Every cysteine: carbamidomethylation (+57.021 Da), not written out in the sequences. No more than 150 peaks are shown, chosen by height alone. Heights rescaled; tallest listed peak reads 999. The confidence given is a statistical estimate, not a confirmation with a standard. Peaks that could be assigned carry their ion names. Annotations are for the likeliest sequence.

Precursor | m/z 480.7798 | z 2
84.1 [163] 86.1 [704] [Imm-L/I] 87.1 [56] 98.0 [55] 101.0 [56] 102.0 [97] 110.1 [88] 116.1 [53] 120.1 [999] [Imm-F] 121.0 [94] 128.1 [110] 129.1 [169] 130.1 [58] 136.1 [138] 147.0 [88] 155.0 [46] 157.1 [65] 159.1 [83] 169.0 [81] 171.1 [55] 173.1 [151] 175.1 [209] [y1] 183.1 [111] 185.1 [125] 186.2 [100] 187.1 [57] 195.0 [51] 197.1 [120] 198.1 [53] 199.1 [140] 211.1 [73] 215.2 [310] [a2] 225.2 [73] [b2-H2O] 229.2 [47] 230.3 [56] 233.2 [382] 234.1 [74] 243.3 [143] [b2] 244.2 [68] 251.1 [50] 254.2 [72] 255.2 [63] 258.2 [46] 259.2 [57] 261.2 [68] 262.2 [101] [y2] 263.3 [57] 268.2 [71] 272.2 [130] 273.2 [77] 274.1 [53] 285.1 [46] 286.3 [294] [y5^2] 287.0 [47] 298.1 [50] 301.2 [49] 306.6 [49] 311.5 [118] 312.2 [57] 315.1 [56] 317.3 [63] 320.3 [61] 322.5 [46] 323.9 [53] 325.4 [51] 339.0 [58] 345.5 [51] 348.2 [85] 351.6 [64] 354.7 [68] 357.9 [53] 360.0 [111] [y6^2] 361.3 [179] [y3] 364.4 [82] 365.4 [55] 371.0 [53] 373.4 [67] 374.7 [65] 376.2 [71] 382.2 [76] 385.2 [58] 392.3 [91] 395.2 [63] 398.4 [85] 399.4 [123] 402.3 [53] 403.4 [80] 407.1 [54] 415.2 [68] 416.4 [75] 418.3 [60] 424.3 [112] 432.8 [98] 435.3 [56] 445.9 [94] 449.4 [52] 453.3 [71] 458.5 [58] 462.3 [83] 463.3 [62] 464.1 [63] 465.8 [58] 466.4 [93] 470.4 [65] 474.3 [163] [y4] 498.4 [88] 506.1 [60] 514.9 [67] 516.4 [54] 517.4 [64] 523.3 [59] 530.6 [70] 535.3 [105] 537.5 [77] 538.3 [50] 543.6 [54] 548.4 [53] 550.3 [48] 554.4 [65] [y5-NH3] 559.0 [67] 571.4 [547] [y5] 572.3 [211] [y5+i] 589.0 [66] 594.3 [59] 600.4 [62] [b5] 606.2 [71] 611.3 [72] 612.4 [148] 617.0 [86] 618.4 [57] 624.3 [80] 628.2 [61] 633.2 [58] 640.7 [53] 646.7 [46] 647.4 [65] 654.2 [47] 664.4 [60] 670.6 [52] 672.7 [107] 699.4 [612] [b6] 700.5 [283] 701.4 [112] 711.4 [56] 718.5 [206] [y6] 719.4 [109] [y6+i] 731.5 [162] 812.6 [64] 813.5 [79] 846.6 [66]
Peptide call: ELFPLVSR, 0.99
Calculated monoisotopic mass: 959.5440 Da
Mass error: +1.1 ppm
Bond coverage: 6 of 7
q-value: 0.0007
Neutral mass: 959.545 Da
Residues whose order the peaks leave open: E1-L2

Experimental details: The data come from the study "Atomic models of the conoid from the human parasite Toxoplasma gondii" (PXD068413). The sample is from Toxoplasma gondii. Cleaved with trypsin. Acquisition instrument: Orbitrap Eclipse. MS2 resolution: low (0.5 m/z tolerance).